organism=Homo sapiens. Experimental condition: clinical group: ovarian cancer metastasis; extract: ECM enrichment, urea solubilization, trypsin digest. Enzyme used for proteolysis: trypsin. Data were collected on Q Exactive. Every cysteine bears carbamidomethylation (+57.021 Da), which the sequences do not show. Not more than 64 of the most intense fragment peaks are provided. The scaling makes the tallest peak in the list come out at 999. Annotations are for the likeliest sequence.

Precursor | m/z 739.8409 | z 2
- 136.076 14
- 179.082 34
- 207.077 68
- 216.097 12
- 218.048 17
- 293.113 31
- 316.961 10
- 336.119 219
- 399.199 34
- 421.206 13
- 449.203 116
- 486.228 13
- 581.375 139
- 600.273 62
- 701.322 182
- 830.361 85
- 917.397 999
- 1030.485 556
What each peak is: 917.40 [y9] | 1030.49 [y10] | 336.12 [b2] | 701.32 [y7] | 449.20 [b3] | 830.36 [y8] | 207.08 [b1] | 600.27 [y6] | 179.08 [a1] | 399.20 [y3] | 136.08 [Y immonium] | 486.23 [y4] | 421.21 [a3] | 216.10 [internal-TGG]
Proposed sequence: [Carbamyl]-YELISETGGSHDK (confidence 85%)
Mods: carbamylation on the N-terminus
Formula: C62H95N17O25
Calculated monoisotopic mass: 1477.6685 Da
Error: -0.8 ppm
Intensity explained: 92%
Backbone bonds with an ion: 9 of 12
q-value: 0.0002
Neutral mass: 1477.667 Da
Residues the ladder does not order: H11-K13